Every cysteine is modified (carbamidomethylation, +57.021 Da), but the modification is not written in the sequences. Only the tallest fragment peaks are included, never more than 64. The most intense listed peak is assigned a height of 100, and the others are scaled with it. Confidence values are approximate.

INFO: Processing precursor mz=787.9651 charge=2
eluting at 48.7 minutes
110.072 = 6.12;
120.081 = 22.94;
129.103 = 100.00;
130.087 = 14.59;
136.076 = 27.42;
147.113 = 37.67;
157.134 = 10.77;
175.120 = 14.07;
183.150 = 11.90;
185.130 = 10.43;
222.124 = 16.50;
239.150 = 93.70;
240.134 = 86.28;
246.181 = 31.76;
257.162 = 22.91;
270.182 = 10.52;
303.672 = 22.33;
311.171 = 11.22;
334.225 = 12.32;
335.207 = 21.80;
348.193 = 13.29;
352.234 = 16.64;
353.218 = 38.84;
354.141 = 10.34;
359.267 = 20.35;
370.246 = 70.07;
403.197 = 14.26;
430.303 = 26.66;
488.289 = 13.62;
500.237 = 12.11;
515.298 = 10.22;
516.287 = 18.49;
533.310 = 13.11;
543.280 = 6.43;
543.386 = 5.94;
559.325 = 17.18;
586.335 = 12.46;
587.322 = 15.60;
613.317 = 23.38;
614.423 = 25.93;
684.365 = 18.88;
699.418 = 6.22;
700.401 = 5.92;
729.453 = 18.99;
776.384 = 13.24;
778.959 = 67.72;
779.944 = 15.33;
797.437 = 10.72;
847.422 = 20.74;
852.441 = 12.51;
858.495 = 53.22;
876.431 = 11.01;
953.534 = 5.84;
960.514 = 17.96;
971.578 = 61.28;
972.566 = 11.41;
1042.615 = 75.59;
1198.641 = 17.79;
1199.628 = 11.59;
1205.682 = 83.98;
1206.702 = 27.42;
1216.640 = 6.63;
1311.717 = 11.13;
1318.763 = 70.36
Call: QKLYAIEDALALVK - secure, 99%
PTMs: none; Chemical formula: C73H123N17O21; Precursor mass error: +4.9 ppm; Matched intensity: 74%; Bonds covered: 12 of 13; Source protein: Large ribosomal subunit protein uL1 (rplA, A0AAW3N8T4); Observed mass: 1573.916 Da; Residues the ladder does not order: Q1-K2
Ions assigned:
110.072 = 6.12 [?];
120.081 = 22.94 [?];
129.103 = 100.00 [y(1)-H2O];
130.087 = 14.59 [y(1)-NH3];
136.076 = 27.42 [Imm-Y];
147.113 = 37.67 [y(1)];
157.134 = 10.77 [int. AI-CO];
175.120 = 14.07 [?];
183.150 = 11.90 [?];
185.130 = 10.43 [int. AI];
222.124 = 16.50 [?];
239.150 = 93.70 [b(2)-H2O];
240.134 = 86.28 [b(2)-NH3];
246.181 = 31.76 [y(2)];
257.162 = 22.91 [b(2)];
270.182 = 10.52 [?];
303.672 = 22.33 [?];
311.171 = 11.22 [?];
334.225 = 12.32 [?];
335.207 = 21.80 [?];
348.193 = 13.29 [int. LYA];
352.234 = 16.64 [b(3)-H2O];
353.218 = 38.84 [b(3)-NH3];
354.141 = 10.34 [?];
359.267 = 20.35 [y(3)];
370.246 = 70.07 [b(3)];
403.197 = 14.26 [?];
430.303 = 26.66 [y(4)];
488.289 = 13.62 [?];
500.237 = 12.11 [?];
515.298 = 10.22 [b(4)-H2O];
516.287 = 18.49 [b(4)-NH3];
533.310 = 13.11 [b(4)];
543.280 = 6.43 [?];
543.386 = 5.94 [y(5)];
559.325 = 17.18 [?];
586.335 = 12.46 [b(5)-H2O];
587.322 = 15.60 [b(5)-NH3];
613.317 = 23.38 [?];
614.423 = 25.93 [y(6)];
684.365 = 18.88 [?];
699.418 = 6.22 [b(6)-H2O];
700.401 = 5.92 [b(6)-NH3];
729.453 = 18.99 [y(7)];
776.384 = 13.24 [?];
778.959 = 67.72 [precursor-H2O²⁺];
779.944 = 15.33 [?];
797.437 = 10.72 [?];
847.422 = 20.74 [?];
852.441 = 12.51 [?];
858.495 = 53.22 [y(8)];
876.431 = 11.01 [?];
953.534 = 5.84 [?];
960.514 = 17.96 [?];
971.578 = 61.28 [y(9)];
972.566 = 11.41 [?];
1042.615 = 75.59 [y(10)];
1198.641 = 17.79 [b(11)-H2O];
1199.628 = 11.59 [b(11)-NH3];
1205.682 = 83.98 [y(11)];
1206.702 = 27.42 [?];
1216.640 = 6.63 [?];
1311.717 = 11.13 [?];
1318.763 = 70.36 [y(12)]

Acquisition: Taxonomy: Burkholderia sp. H5.7(2011). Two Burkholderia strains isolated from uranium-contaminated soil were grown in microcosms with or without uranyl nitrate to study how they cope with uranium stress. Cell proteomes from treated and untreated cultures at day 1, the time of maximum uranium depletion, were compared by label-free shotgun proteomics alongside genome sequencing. Sample details: strain: SRS-46; genome: SAMN08567954; material: cells; treatment: untreated (no uranium); dose: 0 µM uranium; time: 1 day; medium: 4 M medium with 0.04% yeast extract. Protease: trypsin. MS instrument: Q Exactive.